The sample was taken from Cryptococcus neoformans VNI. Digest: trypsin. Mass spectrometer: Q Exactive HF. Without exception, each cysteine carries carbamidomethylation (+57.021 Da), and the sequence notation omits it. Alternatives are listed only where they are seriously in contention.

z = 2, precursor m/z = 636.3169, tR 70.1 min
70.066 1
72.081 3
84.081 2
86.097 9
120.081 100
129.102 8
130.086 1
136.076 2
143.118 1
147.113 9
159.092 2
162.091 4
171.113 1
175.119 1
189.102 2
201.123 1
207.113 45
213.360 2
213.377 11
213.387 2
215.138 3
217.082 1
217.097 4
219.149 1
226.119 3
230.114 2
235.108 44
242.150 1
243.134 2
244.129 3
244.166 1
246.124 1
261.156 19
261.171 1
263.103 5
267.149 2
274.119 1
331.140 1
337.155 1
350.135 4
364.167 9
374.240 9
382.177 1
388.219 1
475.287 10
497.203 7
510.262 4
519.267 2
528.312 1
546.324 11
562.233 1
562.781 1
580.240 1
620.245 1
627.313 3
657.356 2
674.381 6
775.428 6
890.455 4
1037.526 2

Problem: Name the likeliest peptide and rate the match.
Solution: FSFDTQATINK
Reliability: confident, 99%

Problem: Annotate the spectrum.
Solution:
84.081 immonium K-NH3
86.097 immonium L/I
120.081 immonium F
129.102 y1-H2O
130.086 y1-NH3
147.113 y1
207.113 a2
215.138 int. TI
217.082 int. DT
217.097 b2-H2O
230.114 int. TQ
235.108 b2
244.129 y2-NH3
261.156 y2
263.103 int. FD
350.135 int. SFD
364.167 b3-H2O
374.240 y3
382.177 b3
388.219 y7^2
475.287 y4
497.203 b4
510.262 y9-H2O^2
519.267 y9^2
528.312 y5-H2O
546.324 y5
562.781 y10^2
580.240 b5-H2O
627.313 precursor-H2O^2
657.356 y6-NH3
674.381 y6
775.428 y7
890.455 y8
1037.526 y9

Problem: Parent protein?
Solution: Transaldolase (CNAG_01984, J9VV89), residues 102 to 112.